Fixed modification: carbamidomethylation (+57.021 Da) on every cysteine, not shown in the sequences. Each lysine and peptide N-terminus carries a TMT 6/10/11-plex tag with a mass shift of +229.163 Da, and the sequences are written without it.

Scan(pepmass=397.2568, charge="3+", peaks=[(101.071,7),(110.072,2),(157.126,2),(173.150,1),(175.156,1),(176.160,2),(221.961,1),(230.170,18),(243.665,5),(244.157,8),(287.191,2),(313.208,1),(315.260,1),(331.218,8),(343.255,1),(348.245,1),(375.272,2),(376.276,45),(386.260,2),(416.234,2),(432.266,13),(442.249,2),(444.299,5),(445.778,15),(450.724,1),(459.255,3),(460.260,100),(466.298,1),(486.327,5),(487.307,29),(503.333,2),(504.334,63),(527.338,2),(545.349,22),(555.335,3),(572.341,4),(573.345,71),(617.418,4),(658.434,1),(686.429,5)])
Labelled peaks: 376.276 y1+ +K | 504.334 y3+ +GA | 617.418 y4+ +I | 573.345 b3+ +ELT | 686.429 b4+ +I | 486.327 y3-H2O+ | 487.307 y3-NH3+ | 244.157 y3-NH3++ | 555.335 b3-H2O+ | 331.218 a1+ | 444.299 a2+ | 545.349 a3+ | 658.434 a4+ | 230.170 whole tag
Match: ELTIGAK
Probability: 0.40
Other contenders: ETLIGAK (confidence 0.35); something unlisted (confidence 0.25)
Two adjacent residues could be the other way round.
Measured neutral mass: 1188.749 Da

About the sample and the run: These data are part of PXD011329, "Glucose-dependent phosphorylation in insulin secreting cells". This one is from Rattus norvegicus. The sample: strain: INS-1E; material: cell lysate; medium: Krebs-Ringer bicarbonate HEPES buffer; multiplexed conditions: high glucose 16.7 mM and low glucose 2.5 mM at 5, 30 and 60 min. Proteins were subjected to digestion with trypsin. Acquired on LTQ Orbitrap Elite.